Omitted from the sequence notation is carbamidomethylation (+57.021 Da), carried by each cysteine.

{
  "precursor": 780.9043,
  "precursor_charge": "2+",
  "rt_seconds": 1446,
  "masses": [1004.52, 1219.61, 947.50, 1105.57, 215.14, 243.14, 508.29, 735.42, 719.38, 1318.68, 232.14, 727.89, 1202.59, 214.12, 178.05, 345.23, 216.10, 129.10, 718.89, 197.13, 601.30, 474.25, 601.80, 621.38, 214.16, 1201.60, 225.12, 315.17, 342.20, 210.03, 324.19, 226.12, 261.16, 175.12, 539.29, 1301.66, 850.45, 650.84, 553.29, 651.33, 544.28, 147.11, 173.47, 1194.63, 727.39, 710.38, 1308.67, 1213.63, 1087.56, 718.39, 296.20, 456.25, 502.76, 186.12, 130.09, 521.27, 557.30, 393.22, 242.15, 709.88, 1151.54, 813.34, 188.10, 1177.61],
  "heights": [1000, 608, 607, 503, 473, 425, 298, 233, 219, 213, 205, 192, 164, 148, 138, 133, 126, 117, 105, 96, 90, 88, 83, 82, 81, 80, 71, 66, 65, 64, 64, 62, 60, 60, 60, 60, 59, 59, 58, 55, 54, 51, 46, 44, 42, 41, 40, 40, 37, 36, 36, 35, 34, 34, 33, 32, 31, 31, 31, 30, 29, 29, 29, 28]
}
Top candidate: EIVNTGPDNIYLGR
Estimated confidence: high
Competing matches: -
Modifications: none
Formula: C68H109N19O23
Monoisotopic mass: 1559.7944 Da
Share of listed intensity explained: 79%
Measured neutral mass: 1559.794 Da
Peptide ends: one end was not made by the enzyme
Residues whose order the peaks leave open: E1-I2
Marked peaks:
mz,ion
1004.52,y9
1219.61,y11
947.50,y8
1105.57,y10
215.14,a2
243.14,b2
508.29,y4
735.42,y6
1318.68,y12
232.14,y2
1202.59,y11-NH3
214.12,int VN
345.23,y3
216.10,int NT
601.30,y11-H2O 2+
474.25,y8 2+
601.80,y11-NH3 2+
621.38,y5
1201.60,y11-H2O
225.12,b2-H2O
315.17,int VNT
342.20,b3
324.19,b3-H2O
175.12,y1
539.29,b5-H2O
1301.66,y12-NH3
850.45,y7
650.84,y12-H2O 2+
553.29,y10 2+
651.33,y12-NH3 2+
544.28,y10-H2O 2+
1087.56,y10-H2O
718.39,y6-NH3
456.25,b4
502.76,y9 2+
186.12,int VN-CO
557.30,b5
188.10,int NT-CO

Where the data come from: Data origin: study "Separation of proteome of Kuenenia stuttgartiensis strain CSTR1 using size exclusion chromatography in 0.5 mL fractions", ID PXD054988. Sample source (organism): Candidatus Kuenenia stuttgartensis. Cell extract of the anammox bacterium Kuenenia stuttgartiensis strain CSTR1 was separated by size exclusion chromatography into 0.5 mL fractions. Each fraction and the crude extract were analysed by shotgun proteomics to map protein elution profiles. Recorded for this sample: run type: fraction series; strain: CSTR1; material: cell extract; extract: size exclusion fraction F3 (0.5 mL); fraction: F3. Proteolysis: trypsin. For these measurements the instrument was Orbitrap Fusion and fragmentation was done by HCD.